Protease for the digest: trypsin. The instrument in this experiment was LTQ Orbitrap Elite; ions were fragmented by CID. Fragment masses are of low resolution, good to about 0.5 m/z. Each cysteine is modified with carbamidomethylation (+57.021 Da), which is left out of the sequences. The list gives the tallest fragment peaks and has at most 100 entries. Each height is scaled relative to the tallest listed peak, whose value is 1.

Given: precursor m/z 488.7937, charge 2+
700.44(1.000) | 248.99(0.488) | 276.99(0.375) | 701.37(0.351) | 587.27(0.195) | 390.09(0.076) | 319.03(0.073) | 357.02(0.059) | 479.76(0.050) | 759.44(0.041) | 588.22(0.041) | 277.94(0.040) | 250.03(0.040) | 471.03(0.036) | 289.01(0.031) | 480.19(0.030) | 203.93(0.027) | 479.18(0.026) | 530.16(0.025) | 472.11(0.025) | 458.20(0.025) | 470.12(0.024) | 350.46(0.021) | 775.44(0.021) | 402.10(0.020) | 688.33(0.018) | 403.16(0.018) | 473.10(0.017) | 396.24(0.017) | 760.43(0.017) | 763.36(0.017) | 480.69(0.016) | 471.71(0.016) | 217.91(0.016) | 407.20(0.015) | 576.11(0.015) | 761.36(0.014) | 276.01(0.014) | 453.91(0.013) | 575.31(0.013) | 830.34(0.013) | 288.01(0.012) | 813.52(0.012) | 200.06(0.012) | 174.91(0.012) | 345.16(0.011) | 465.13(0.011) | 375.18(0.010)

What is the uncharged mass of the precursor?
In daltons, 975.573, from (m/z − 1.00728) × 2.

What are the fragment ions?
y3 +AAK 289.01 | y5 +QI 530.16 | y6 +G 587.27 | y7 +L 700.44 | b2 +YI 276.99 | b3 +L 390.09 | b7 759.44 | a2 248.99 | parent-18^2 479.76 | y6 13C 588.22 | y7 13C 701.37 | b7 13C 760.43

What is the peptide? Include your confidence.
YILGQIAAK (confidence 99%)